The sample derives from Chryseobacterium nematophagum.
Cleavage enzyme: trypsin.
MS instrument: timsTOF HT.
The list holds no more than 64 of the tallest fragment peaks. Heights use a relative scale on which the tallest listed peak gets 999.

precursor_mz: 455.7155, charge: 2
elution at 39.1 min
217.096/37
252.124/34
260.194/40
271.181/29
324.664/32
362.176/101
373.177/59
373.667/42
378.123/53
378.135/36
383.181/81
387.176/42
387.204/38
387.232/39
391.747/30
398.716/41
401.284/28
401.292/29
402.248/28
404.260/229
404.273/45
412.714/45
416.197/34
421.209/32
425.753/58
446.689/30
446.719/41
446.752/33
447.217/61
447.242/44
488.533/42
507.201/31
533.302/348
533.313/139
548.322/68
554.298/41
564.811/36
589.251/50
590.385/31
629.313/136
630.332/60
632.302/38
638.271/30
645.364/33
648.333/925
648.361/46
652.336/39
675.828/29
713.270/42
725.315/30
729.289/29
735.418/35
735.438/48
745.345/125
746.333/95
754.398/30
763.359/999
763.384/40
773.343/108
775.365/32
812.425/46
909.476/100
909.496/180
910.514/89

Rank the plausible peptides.
FDDEKTR, fairly confident, 95%

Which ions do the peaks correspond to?
324.664 = y5++; 373.177 = y6-H2O++; 373.667 = y6-NH3++; 378.135 = b3+; 387.232 = y3-NH3+; 404.260 = y3+; 446.719 = parent-H2O++; 533.302 = y4+; 630.332 = y5-H2O+; 648.333 = y5+; 745.345 = y6-H2O+; 746.333 = y6-NH3+; 763.359 = y6+

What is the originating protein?
Small ribosomal subunit protein bS1 (D1631_12990, A0A3M7L991), residues 279 to 285.

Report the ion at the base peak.
The ion y6+ gives the peak at m/z 763.359; it corresponds to the last 6 residues (DDEKTR), charge 1+.